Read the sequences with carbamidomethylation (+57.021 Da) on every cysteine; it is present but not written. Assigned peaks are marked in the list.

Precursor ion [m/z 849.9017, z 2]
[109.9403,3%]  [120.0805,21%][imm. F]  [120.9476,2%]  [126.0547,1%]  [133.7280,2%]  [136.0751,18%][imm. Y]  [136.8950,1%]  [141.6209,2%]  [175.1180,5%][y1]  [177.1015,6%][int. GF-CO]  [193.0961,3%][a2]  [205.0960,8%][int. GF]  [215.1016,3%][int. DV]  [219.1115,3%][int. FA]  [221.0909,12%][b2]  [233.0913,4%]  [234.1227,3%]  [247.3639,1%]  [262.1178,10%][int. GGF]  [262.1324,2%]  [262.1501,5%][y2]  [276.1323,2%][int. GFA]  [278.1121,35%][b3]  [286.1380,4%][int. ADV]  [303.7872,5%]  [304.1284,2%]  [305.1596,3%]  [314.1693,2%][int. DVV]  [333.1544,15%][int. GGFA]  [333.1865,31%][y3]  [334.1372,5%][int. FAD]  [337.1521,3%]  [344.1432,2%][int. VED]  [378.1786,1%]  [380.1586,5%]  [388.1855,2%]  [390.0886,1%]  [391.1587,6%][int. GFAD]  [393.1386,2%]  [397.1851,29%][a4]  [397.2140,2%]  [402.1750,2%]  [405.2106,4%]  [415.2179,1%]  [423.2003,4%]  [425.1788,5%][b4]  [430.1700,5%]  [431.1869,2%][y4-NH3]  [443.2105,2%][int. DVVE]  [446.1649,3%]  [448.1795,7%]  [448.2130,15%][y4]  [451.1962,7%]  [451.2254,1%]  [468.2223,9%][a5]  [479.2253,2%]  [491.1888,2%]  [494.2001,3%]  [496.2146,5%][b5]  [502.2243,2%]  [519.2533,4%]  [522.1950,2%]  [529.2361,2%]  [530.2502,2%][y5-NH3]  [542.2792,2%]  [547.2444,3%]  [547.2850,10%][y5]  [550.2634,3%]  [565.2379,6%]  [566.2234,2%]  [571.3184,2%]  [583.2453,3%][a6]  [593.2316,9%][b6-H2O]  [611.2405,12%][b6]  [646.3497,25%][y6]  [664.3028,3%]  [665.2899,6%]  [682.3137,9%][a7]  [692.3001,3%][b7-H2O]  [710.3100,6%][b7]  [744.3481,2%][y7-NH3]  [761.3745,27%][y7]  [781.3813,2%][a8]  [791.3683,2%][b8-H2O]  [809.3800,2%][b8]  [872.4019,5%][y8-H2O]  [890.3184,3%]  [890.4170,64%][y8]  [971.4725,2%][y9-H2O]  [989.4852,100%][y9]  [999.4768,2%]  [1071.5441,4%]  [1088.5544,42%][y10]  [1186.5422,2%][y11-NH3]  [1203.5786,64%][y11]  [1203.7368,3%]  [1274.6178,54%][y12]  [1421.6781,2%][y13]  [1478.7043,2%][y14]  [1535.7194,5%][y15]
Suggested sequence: YGGFADVVEDVVDASR
Confidence: high, 99%
Modified residues: none; Elemental formula: C74H111N19O27; Theoretical neutral mass: 1697.7897 Da; Precursor mass error: -0.5 ppm; Explained intensity: 84%; Cleavages seen: 15 of 15; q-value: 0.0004; Measured neutral mass: 1697.789 Da; Order not fixed by the main ion series: none

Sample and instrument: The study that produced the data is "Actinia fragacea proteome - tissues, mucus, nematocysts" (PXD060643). Sample from Actinia fragacea. Proteome survey of the sea anemone Actinia fragacea, comparing the venomous nematocyst extract with four tissues (acrorhagi, tentacles, mesenteric filaments, column) and mucus secretion. Nematocysts were isolated from pooled tentacles of specimen batches, and tissues and mucus were dissected from three specimens, to catalogue toxins, antimicrobial peptides and other bioactive proteins. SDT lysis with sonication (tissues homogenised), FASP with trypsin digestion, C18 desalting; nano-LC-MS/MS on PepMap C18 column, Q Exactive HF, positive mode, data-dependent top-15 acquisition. The sample: extract: SDT buffer protein extract, trypsin digest. Proteolysis: trypsin. Instrument = Q Exactive HF; fragmentation = HCD.